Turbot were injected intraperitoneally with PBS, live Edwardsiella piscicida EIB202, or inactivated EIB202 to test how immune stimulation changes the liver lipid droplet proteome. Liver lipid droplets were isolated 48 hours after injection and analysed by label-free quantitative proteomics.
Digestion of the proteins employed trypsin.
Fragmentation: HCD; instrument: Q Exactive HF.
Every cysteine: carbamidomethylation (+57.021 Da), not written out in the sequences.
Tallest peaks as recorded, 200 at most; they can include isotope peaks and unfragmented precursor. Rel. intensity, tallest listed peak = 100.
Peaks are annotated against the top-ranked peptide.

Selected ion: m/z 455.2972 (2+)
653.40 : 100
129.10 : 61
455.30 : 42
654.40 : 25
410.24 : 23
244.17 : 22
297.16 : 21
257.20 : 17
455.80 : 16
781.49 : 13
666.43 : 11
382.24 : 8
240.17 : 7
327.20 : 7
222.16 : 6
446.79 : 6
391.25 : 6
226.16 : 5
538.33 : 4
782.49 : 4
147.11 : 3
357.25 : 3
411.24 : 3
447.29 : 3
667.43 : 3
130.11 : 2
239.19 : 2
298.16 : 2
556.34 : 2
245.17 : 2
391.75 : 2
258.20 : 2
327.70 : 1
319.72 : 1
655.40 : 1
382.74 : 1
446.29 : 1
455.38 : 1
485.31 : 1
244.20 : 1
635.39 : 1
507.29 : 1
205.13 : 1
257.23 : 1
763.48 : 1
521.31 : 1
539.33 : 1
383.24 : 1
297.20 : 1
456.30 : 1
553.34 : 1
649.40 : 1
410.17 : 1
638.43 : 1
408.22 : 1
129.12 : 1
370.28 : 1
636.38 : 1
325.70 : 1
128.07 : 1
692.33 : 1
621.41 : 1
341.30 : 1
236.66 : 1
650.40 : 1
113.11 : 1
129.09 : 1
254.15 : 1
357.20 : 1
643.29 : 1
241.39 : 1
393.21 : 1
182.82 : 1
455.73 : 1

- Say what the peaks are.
  y1 at 147.11, y2 at 244.17, y3 at 357.25, y4 at 485.31, y5 at 556.34, y6 at 653.40, y6++ at 327.20, y7 at 781.49, y7++ at 391.25, b2 at 257.20, b5 at 553.34, b6 at 666.43, b7 at 763.48, b7++ at 382.24, y1-H2O at 129.10, y2-H2O at 226.16, y6-NH3 at 636.38, y7-NH3++ at 382.74, b2-H2O at 239.19, b2-NH3 at 240.17, b6-NH3 at 649.40, a6 at 638.43, p-H2O++ at 446.29, p-NH3++ at 446.79, p++ at 455.30, PAQ internal at 297.16, PAQI internal at 410.24, PAQIP internal at 507.29, y1-H2O isotope at 130.11, y2 isotope at 245.17, b2 isotope at 258.20, PAQ internal isotope at 298.16, y6++ isotope at 327.70, y7++ isotope at 391.75, PAQI internal isotope at 411.24, p-NH3++ isotope at 447.29, p++ isotope at 455.80, p++ 2nd isotope at 456.30, b6-NH3 isotope at 650.40, y6 isotope at 654.40, y6 2nd isotope at 655.40, b6 isotope at 667.43, y7 isotope at 782.49

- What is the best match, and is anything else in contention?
  KKPAQIPK [confident]

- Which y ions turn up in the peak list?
  y1, y2, y3, y4, y5, y6 and y7.

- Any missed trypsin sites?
  Cleavage did not occur after K1; the total is 1.

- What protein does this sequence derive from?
  non-specific serine/threonine protein kinase (F2P81_003228, A0A6A4TKA6), residues 1619 to 1626; it is shared, with other genes numbering 2.

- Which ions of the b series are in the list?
  b2, b5, b6 and b7.